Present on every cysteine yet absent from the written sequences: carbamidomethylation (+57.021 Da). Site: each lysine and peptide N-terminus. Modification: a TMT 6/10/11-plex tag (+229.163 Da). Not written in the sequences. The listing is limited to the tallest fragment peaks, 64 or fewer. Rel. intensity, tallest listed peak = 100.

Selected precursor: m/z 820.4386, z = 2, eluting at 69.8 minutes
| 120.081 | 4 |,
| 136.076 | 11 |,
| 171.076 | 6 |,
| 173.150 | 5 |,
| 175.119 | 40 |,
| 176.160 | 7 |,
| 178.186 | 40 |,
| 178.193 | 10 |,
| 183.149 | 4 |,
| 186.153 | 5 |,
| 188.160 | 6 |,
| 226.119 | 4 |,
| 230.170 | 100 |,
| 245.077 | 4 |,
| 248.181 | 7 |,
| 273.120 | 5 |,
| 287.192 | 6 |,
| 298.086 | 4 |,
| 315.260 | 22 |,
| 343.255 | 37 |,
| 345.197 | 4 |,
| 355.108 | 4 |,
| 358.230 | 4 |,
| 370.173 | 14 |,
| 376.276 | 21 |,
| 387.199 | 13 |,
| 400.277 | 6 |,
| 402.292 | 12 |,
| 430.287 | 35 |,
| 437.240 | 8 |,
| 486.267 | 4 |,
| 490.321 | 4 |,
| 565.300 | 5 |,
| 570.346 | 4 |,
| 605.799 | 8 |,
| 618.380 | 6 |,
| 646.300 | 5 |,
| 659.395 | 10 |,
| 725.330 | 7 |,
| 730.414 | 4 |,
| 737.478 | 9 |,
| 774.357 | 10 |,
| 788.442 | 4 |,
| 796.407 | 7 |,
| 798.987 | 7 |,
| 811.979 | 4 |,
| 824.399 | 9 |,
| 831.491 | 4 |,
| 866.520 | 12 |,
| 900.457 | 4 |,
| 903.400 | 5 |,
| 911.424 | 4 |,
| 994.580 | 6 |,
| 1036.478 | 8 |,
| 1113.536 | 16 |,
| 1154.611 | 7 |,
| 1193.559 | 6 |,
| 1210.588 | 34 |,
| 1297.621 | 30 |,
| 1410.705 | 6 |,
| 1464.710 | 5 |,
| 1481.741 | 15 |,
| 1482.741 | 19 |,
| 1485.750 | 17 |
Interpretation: LSPPLEQCVPDR (very strong)
Mods: only the fixed ones
Chemical formula: C68[13C]4H119N18[15N]O22S
Calculated mass: 1638.8602 Da
Bonds covered: 9 of 11
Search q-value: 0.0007
Protein match: Prothrombin (F2, P00734)
Location: 206-217
Species: Homo sapiens
Measured neutral mass: 1638.863 Da
Order not fixed by the main ion series: P4-L5, P10-D11
Assigned peaks:
* 175.12 = y1
* 230.17 = cleaved tag
* 273.12 = y2-NH3
* 315.26 = a1
* 343.26 = b1
* 370.17 = y3-NH3
* 387.20 = y3
* 402.29 = a2
* 430.29 = b2
* 437.24 = internal PPLE
* 486.27 = y4
* 565.30 = internal PPLEQ
* 605.80 = y10^2+
* 646.30 = y5
* 725.33 = internal PPLEQC
* 737.48 = b5
* 774.36 = y6
* 866.52 = b6
* 903.40 = y7
* 994.58 = b7
* 1113.54 = y9
* 1154.61 = b8
* 1193.56 = y10-NH3
* 1210.59 = y10
* 1297.62 = y11

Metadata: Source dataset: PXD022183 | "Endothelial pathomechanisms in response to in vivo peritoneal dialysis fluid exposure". Sample from Homo sapiens. Digestion protease: trypsin. The measurements used Q Exactive as the mass spectrometer and HCD for fragmentation.